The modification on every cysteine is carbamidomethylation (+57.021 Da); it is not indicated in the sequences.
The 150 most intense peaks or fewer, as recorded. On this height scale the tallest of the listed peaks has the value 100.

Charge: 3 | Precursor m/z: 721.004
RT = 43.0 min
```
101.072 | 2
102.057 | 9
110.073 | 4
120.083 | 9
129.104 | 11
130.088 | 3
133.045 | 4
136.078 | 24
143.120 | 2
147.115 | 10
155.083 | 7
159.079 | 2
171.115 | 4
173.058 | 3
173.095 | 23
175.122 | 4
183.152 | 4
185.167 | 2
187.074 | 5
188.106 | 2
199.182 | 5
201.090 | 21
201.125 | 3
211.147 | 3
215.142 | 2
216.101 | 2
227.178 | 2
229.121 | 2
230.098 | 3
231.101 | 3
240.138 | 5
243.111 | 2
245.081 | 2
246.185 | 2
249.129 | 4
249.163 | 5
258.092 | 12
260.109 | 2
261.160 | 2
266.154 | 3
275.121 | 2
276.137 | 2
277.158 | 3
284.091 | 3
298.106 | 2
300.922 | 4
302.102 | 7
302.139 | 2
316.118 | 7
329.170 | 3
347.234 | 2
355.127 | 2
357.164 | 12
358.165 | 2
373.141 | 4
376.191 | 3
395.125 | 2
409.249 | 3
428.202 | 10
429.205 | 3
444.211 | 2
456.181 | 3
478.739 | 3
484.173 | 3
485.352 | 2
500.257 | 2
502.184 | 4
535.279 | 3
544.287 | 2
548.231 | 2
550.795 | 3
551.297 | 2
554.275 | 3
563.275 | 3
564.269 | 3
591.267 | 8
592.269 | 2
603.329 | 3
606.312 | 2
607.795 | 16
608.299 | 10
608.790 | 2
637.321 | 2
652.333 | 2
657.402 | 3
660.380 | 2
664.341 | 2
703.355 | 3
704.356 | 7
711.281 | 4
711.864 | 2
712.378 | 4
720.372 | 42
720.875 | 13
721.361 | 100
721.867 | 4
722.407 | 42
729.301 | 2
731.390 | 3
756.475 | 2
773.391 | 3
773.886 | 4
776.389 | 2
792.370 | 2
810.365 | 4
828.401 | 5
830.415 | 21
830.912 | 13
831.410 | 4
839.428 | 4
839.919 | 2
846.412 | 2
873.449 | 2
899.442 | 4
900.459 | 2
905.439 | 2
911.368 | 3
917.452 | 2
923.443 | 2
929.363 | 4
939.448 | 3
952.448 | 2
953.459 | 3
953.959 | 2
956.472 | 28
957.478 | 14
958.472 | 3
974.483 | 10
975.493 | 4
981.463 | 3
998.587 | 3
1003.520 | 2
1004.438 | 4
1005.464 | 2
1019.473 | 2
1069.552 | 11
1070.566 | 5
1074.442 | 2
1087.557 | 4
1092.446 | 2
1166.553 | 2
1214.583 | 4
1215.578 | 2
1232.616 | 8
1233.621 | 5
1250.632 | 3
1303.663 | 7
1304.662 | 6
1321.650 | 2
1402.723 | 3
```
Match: unassigned
Observed mass: 2159.990 Da

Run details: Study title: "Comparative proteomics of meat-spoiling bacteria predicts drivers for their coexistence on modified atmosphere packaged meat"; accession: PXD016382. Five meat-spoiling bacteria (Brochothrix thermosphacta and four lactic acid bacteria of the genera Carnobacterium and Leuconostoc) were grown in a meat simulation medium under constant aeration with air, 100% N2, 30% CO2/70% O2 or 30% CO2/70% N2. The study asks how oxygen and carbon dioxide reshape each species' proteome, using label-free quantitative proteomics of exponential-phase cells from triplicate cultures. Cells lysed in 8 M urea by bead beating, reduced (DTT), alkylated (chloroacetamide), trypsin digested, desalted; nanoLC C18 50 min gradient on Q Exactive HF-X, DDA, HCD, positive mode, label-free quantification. Sample details: material: bacterial cells; medium: meat simulation medium; time: exponential growth phase. Proteins were proteolysed with trypsin. Mass spectrometer Q Exactive HF-X, fragmentation HCD.